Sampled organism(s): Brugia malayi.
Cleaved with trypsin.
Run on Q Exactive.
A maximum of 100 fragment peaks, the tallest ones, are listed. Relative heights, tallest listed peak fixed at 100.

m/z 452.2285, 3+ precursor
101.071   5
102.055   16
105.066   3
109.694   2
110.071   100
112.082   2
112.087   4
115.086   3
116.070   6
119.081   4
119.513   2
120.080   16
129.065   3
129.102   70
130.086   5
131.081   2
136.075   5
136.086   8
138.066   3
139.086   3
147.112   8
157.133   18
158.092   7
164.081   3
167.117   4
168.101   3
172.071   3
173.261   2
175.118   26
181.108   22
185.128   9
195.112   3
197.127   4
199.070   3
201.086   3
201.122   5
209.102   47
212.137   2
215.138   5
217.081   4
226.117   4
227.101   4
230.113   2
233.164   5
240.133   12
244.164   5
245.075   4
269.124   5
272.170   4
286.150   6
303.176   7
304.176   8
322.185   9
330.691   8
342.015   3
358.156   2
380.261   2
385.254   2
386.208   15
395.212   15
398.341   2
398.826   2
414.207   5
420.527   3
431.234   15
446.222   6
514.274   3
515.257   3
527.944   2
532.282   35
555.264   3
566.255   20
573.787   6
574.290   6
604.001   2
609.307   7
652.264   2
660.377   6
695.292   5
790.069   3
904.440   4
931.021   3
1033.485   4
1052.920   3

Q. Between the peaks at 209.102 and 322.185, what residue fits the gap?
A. Gap: 113.083 | Match: leucine or isoleucine (L/I) | Residue mass: 113.084

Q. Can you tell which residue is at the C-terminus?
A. Arginine, R.

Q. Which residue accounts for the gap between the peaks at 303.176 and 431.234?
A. The difference is 128.058, which corresponds to glutamine (Q), residue mass 128.059.

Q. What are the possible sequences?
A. HAIEDEKTQQR
How sure: high, 99%

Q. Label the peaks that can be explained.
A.
Imm-Q 101.07
Imm-E 102.06
Imm-H 110.07
Imm-R-NH3 112.09
int(AI-CO) 157.13
y1-NH3 158.09
y1 175.12
a2 181.11
int(AI) 185.13
b2 209.10
int(ED-CO) 217.08
b4²⁺ 226.12
int(TQ) 230.11
int(ED) 245.08
y2-NH3 286.15
y2 303.18
b3-H2O 304.18
b3 322.19
y5²⁺ 330.69
y6-H2O²⁺ 386.21
y6²⁺ 395.21
y3-NH3 414.21
y3 431.23
prec-H2O³⁺ 446.22
y4-H2O 514.27
y4-NH3 515.26
y4 532.28
b5 566.26
y9²⁺ 573.79
y9²⁺ iso1 574.29
y10²⁺ 609.31
y5 660.38
b6 695.29
y7 904.44
y8 1033.49

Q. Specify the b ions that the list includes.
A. b2, b3, b4, b5 and b6.

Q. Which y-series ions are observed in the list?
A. y1, y2, y3, y4, y5, y6, y7, y8, y9 and y10.

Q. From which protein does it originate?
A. BMA-SPP-10 (bma-spp-10, A0A1U7F3L5), residues 158 to 168.

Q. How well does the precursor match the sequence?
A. Calculated m/z: 452.2285; error: 0.0 ppm.